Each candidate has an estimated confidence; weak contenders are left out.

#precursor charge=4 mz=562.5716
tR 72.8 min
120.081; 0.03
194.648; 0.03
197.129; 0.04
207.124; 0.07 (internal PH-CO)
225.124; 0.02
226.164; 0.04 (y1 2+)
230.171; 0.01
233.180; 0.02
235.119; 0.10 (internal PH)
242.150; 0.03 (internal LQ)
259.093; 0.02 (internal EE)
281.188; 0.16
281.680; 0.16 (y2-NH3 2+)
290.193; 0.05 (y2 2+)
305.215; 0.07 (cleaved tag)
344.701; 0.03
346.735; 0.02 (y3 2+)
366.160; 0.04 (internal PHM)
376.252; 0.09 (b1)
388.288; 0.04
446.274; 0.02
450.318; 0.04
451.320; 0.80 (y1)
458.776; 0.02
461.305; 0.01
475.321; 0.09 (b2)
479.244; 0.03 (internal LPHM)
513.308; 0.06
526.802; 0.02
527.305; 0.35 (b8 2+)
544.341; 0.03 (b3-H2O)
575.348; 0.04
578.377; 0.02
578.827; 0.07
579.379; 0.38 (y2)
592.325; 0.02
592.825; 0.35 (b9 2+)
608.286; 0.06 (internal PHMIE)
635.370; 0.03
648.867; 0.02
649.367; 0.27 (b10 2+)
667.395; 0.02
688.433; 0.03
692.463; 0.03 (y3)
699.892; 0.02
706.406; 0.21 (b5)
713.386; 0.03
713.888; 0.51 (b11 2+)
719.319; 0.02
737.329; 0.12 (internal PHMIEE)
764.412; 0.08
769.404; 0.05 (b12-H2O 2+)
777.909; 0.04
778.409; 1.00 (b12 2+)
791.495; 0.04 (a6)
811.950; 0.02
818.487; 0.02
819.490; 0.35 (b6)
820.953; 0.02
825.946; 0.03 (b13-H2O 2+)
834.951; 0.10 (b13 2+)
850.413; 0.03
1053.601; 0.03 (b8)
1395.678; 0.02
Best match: [+304.2071]-AVSSGLPHMIEELQK[+304.2071] (confidence 99%)
Calculated mass: 2246.2590 Da
Precursor mass error: -0.8 ppm
Explained intensity: 83%
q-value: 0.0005
From protein: Cullin-2 (Cul2, Q9D4H8)
Residues: 303-317
Organism: Mus musculus
Observed mass: 2246.257 Da
Order not shown by the fragments: S3-G5, P7-H8

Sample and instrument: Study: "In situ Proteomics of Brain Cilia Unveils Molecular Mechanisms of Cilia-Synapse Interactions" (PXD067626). Organism: Mus musculus. Streptavidin bead enrichment of biotinylated proteins, on-bead trypsin digestion, TMTpro labelling, pooling, high-pH reversed-phase fractionation (6 or 12 fractions); nanoLC on Accucore C18 with FAIMS on Orbitrap Exploris 480 or Ascend, HCD MS2. Experimental condition: extract: streptavidin-enriched biotinylated proteins; fraction: fraction 7. Proteins were digested with trypsin. Fragmentation technique: HCD.